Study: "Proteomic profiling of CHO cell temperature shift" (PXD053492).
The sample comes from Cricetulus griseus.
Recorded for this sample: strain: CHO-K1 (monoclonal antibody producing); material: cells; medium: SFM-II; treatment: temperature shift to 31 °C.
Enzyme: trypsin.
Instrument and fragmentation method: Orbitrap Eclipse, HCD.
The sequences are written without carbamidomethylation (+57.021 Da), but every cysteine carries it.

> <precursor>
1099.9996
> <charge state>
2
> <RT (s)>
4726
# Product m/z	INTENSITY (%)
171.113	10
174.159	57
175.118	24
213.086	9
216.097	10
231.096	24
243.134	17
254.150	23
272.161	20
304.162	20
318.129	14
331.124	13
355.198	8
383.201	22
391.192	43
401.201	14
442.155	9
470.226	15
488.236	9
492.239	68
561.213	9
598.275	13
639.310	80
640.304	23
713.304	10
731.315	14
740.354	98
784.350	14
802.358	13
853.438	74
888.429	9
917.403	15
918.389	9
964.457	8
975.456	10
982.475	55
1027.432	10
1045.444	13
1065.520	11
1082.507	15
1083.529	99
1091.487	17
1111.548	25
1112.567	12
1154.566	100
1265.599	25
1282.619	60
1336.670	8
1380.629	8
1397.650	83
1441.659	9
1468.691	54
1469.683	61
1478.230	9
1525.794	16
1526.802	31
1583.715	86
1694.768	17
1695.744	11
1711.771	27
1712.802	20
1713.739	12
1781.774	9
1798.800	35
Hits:
#1 GLTESQDADQATELTFTSER (99%)
Mods: none; Elemental formula: C90H143N25O39; Calculated mass: 2197.9975 Da; Precursor error: -5.8 ppm; Intensity explained: 81%; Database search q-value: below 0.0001
Marked peaks: 171.113: b2, 175.118: y1, 213.086: internal TE-H2O, 216.097: internal SQ, 231.096: internal TE, 243.134: internal EL, 254.150: b3-H2O, 272.161: b3, 304.162: y2, 318.129: internal TES, 331.124: internal SQD, 391.192: y3, 401.201: b4, 470.226: b5-H2O, 488.236: b5, 492.239: y4, 598.275: b6-H2O, 639.310: y5, 713.304: b7-H2O, 731.315: b7, 740.354: y6, 784.350: b8-H2O, 802.358: b8, 853.438: y7, 964.457: y8-H2O, 982.475: y8, 1027.432: b10-H2O, 1045.444: b10, 1065.520: y9-H2O, 1083.529: y9, 1091.487: parent-NH3^2+, 1154.566: y10, 1265.599: y11-NH3, 1282.619: y11, 1380.629: y12-NH3, 1397.650: y12, 1441.659: b14-H2O, 1468.691: y13, 1469.683: y13 iso1, 1583.715: y14, 1694.768: y15-NH3, 1711.771: y15, 1781.774: y16-NH3, 1798.800: y16